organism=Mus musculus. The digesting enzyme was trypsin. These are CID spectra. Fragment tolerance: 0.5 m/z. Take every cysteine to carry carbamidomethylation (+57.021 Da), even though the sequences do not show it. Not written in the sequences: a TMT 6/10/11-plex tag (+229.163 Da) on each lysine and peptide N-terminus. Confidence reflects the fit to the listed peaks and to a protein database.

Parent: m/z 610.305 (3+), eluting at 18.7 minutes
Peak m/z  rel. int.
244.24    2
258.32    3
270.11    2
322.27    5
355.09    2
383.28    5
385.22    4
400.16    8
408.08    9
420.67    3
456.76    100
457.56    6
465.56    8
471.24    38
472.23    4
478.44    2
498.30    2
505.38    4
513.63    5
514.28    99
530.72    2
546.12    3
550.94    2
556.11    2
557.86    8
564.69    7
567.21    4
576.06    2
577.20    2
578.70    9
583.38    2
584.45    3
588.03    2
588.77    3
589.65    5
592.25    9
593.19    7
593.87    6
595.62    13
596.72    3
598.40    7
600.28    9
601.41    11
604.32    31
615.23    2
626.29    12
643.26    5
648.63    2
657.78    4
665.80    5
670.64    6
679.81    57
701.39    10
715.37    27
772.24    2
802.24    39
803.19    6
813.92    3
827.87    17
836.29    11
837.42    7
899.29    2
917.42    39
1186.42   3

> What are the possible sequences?
#1 REQPGDDTTEAPQR, 0.99

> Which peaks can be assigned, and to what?
322.27 b(3)(2+)
383.28 y(3)-NH3
400.16 y(3)
456.76 b(6)(2+)
471.24 y(4)
472.23 y(4) iso1
498.30 b(2)-NH3
514.28 b(7)(2+)
564.69 b(8)(2+)
593.87 y(11)(2+)
600.28 y(5)
604.32 precursor-H2O(3+)
626.29 b(3)-NH3
643.26 b(3)
657.78 y(12)(2+)
679.81 b(10)(2+)
701.39 y(6)
715.37 b(11)(2+)
802.24 y(7)
803.19 y(7) iso1
827.87 b(13)(2+)
917.42 y(8)
1186.42 y(11)

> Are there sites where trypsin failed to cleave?
Missed cleavage count: 1; located after R1.

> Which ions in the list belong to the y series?
y3, y4, y5, y6, y7, y8, y11 and y12.

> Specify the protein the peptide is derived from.
Protein OS-9 (Os9, Q8K2C7), residues 383 to 396.